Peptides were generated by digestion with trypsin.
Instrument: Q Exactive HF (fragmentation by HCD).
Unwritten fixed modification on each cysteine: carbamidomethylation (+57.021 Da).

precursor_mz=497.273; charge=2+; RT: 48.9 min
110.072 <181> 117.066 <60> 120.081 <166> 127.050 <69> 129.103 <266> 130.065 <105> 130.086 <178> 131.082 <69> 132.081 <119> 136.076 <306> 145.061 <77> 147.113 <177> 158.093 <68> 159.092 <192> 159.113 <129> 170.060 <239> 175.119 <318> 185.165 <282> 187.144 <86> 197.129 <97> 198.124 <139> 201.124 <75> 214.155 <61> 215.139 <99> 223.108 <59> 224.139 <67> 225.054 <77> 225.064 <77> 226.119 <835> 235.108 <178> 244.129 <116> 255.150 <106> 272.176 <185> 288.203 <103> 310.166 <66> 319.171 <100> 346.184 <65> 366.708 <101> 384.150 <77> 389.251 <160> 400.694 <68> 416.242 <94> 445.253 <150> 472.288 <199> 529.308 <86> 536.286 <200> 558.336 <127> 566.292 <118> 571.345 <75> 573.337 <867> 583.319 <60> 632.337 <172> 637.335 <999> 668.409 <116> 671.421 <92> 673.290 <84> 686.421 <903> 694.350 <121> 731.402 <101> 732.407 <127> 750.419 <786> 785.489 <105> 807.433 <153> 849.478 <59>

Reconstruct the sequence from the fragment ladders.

In neutral form, the 2+ precursor at m/z 497.273 has a mass of 992.531 Da.

With water plus a proton (19.018) as the starting point, the y ladder from the C-terminus reads:
y1 175.119: +156.101 = R
y2 288.203: +113.084 = L/I
y3 389.251: +101.048 = T
y4 536.286: +147.035 = M(+15.99)
y5 637.335: +101.049 = T
y6 750.419: +113.084 = L/I
y7 849.478: +99.059 = V
Interval from the last y ion to the full peptide (MH+): 144.06 = a mass that would fit G + S

b series, read from the N-terminus, beginning at a proton (1.007):
b2 145.061: +144.054 = a mass that would fit G + S
b3 244.129: +99.068 = V

Combined: (144.054 Da)VLTM(ox)TLR. These steps give only the mass of each gap. L stands for leucine or isoleucine, which have the same mass.

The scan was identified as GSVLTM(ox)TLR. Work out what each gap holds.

144.054 = GS (calculated 144.053)
Peptide mass: 992.532 Da (calculated).

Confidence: secure, 99%
Ion assignments: 117.066: a2, 127.050: b2-H2O, 145.061: b2, 158.093: y1-NH3, 175.119: y1, 226.119: b3-H2O, 244.129: b3, 288.203: y2, 310.166: y5-H2O++, 319.171: y5++, 366.708: y6-H2O++, 389.251: y3, 416.242: y7-H2O++, 472.288: y4-CH4SO, 536.286: y4, 573.337: y5-CH4SO, 637.335: y5, 686.421: y6-CH4SO, 732.407: y6-H2O, 750.419: y6, 785.489: y7-CH4SO, 849.478: y7